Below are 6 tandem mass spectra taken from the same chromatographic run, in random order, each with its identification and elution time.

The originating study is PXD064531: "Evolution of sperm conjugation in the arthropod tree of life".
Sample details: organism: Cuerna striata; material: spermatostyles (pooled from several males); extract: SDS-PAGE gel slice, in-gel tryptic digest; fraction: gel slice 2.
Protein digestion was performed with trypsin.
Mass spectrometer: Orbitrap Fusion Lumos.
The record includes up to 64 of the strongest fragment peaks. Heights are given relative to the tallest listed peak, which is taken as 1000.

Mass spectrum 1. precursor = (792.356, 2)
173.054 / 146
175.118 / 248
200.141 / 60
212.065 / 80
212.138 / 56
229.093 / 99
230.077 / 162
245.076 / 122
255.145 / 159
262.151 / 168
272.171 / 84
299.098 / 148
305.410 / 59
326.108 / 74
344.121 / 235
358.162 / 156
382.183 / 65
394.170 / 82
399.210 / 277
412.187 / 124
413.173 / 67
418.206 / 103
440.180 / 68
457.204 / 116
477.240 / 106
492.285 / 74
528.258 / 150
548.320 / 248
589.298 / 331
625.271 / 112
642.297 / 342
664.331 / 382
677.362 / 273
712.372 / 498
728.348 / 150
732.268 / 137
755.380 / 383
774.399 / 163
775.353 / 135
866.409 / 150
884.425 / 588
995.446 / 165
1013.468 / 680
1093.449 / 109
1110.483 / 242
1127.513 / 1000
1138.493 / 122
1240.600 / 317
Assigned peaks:
173.054 → b2
175.118 → y1
212.065 → b3-H2O
229.093 → internal GGN
230.077 → b3
262.151 → y2
326.108 → b4-H2O
344.121 → b4
382.183 → y3-NH3
399.210 → y3
440.180 → b5-NH3
457.204 → b5
528.258 → y4
625.271 → y5-NH3
642.297 → y5
755.380 → y6
866.409 → y7-H2O
884.425 → y7
995.446 → y8-H2O
1013.468 → y8
1110.483 → y9-NH3
1127.513 → y9
1240.600 → y10
Assignment: N(+0.98)GGNLNEELNEHSR (fairly confident, 95%)
Recorded at 45.6 min

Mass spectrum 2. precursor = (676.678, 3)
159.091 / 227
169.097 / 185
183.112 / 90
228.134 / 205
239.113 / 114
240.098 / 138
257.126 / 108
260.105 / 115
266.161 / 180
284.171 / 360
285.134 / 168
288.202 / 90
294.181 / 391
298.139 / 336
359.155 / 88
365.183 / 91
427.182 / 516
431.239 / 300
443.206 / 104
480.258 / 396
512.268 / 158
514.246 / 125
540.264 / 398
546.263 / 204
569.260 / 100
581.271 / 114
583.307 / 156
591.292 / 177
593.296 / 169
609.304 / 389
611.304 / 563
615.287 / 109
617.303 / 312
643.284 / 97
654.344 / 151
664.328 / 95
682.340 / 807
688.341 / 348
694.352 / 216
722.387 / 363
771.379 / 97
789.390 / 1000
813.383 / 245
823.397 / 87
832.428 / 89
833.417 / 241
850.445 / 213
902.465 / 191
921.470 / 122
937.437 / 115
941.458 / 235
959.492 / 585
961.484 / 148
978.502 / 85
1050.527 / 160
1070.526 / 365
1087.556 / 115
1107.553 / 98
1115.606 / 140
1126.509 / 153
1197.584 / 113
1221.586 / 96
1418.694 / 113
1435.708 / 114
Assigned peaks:
159.091 → immonium W
228.134 → b2
294.181 → y2
480.258 → y3
581.271 → b10-NH3++
591.292 → y4-H2O
593.296 → b5
609.304 → y4
611.304 → y9++
694.352 → b6
722.387 → y5
832.428 → y6-H2O
833.417 → y6-NH3
850.445 → y6
921.470 → b8
941.458 → b15++
961.484 → y7-NH3
978.502 → y7
1050.527 → b9
1107.553 → y8
1221.586 → y9
1418.694 → y11-NH3
1435.708 → y11
Assignment: INLN(+0.98)HTLNEQQIEWFK (fairly confident, 85%); or IN(+0.98)LNHTLNEQQIEWFK (doubtful, 5%)
Localization is not certain.
Recorded at 88.7 min

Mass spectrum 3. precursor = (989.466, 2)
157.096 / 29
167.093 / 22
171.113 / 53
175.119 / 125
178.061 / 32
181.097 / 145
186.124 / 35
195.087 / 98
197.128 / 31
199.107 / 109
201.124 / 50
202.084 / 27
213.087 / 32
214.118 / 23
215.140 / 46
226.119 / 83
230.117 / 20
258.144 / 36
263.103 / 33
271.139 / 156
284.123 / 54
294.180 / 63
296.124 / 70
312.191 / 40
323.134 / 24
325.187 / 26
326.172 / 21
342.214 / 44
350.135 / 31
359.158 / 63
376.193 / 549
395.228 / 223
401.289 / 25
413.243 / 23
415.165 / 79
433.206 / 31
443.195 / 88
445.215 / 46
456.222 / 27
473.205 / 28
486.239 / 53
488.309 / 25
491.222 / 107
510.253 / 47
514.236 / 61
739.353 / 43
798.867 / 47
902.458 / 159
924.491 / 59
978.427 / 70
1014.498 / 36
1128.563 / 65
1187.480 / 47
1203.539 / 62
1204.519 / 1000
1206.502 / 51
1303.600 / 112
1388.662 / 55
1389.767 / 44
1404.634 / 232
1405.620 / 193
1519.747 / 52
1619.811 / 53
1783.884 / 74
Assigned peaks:
171.113 → internal PT-CO
175.119 → y1
181.097 → internal PT-H2O
197.128 → internal VP
199.107 → internal PT
201.124 → internal TV
202.084 → internal SN
213.087 → internal DP
215.140 → internal TI
263.103 → b2
294.180 → internal PTI-H2O
312.191 → internal PTI
326.172 → internal VPE
376.193 → y3
443.195 → b4-H2O
473.205 → y4-H2O
491.222 → y4
978.427 → y8
1187.480 → y10-NH3
1204.519 → y10
1303.600 → y11
1404.634 → y12
Assignment: FDPTITVPETWAEN(+0.98)SNR (fairly confident, 90%); or FDPTITVPETWAENSN(+0.98)R (doubtful, 10%)
Localization is not certain.
Recorded at 91.8 min

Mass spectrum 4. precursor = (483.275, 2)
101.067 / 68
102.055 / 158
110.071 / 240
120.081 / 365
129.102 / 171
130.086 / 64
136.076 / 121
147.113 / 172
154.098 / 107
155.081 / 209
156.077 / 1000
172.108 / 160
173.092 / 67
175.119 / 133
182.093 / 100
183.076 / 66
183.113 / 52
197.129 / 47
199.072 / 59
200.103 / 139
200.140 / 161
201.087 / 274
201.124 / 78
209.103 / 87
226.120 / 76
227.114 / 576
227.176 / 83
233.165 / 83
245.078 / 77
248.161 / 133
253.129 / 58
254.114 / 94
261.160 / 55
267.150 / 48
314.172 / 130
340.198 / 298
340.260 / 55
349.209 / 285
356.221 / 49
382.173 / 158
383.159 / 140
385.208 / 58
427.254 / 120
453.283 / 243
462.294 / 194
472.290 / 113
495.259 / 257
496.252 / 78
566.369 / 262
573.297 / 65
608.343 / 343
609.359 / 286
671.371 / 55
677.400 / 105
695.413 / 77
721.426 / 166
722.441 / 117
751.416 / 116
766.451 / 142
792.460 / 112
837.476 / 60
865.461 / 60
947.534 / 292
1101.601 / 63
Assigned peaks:
102.055 → immonium E
110.071 → immonium H
156.077 → y1
172.108 → a2
173.092 → internal AE-CO
182.093 → b2-H2O
183.076 → b2-NH3
200.103 → b2
201.087 → internal AE
209.103 → y2-H2O
227.114 → y2
227.176 → internal LL
253.129 → b3-H2O
254.114 → b3-NH3
314.172 → internal AEL
340.198 → y3
340.260 → internal LLL
356.221 → internal ELL
382.173 → b4-H2O
383.159 → b4-NH3
385.208 → internal AAEL
427.254 → internal AELL
453.283 → y4
495.259 → b5-H2O
566.369 → y5
608.343 → b6-H2O
677.400 → y6-H2O
695.413 → y6
721.426 → b7-H2O
766.451 → y7
792.460 → b8-H2O
837.476 → y8
Assignment: QAAELLLAH (confident, 99%)
Recorded at 65.2 min

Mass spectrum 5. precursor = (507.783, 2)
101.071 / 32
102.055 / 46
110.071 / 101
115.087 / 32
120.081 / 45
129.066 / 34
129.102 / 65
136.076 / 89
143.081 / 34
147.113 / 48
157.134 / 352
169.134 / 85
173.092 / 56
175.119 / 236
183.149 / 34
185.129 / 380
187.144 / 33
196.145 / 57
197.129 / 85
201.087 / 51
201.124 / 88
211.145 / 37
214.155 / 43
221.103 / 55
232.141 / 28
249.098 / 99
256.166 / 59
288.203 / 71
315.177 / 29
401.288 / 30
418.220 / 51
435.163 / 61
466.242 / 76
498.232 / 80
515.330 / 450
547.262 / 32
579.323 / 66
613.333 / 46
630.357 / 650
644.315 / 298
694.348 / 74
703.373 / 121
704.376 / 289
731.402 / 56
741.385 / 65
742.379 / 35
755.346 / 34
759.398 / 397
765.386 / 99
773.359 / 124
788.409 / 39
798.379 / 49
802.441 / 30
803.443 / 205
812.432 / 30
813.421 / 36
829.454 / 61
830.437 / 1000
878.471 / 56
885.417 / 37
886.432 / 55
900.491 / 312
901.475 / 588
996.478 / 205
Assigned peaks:
102.055 → immonium E
115.087 → internal AA-CO
143.081 → internal AA
157.134 → a2
173.092 → internal AE-CO
175.119 → y1
185.129 → b2
201.087 → internal AE
256.166 → b3
288.203 → y2
401.288 → y3
515.330 → y4
613.333 → y5-NH3
630.357 → y5
741.385 → y6-H2O
742.379 → y6-NH3
759.398 → y6
812.432 → y7-H2O
830.437 → y7
901.475 → y8
Assignment: LAAEN(+0.98)NLLR (confident, 98%)
Recorded at 56.4 min

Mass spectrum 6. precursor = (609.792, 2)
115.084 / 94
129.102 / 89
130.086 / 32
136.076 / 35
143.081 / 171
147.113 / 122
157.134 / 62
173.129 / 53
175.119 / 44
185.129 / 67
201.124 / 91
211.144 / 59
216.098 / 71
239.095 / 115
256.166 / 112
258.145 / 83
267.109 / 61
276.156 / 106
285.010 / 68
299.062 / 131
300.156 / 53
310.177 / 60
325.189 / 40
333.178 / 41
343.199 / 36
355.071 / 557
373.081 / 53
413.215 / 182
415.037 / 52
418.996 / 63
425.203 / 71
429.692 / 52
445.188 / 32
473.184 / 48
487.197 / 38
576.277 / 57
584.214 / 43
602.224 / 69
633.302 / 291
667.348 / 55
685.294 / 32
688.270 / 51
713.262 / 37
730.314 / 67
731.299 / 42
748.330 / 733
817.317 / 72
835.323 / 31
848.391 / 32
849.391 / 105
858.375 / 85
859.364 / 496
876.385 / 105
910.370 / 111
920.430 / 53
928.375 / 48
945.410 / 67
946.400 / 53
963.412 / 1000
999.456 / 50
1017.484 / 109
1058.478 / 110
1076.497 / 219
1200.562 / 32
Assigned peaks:
129.102 → y1-H2O
130.086 → y1-NH3
136.076 → immonium Y
143.081 → b2
147.113 → y1
157.134 → internal AL-CO
173.129 → internal LS-CO
185.129 → internal AL
201.124 → internal LS
216.098 → internal SQ
256.166 → b3
258.145 → y2-H2O
267.109 → internal HE
276.156 → y2
325.189 → b4-H2O
343.199 → b4
413.215 → y3
429.692 → y7-H2O++
487.197 → internal GYHE
576.277 → y4
633.302 → y5
730.314 → y6-H2O
731.299 → y6-NH3
748.330 → y6
858.375 → y7-H2O
859.364 → y7-NH3
876.385 → y7
945.410 → y8-H2O
946.400 → y8-NH3
963.412 → y8
1058.478 → y9-H2O
1076.497 → y9
Assignment: AALSQN(+0.98)GYHEK (confident, 99%)
Recorded at 28.8 min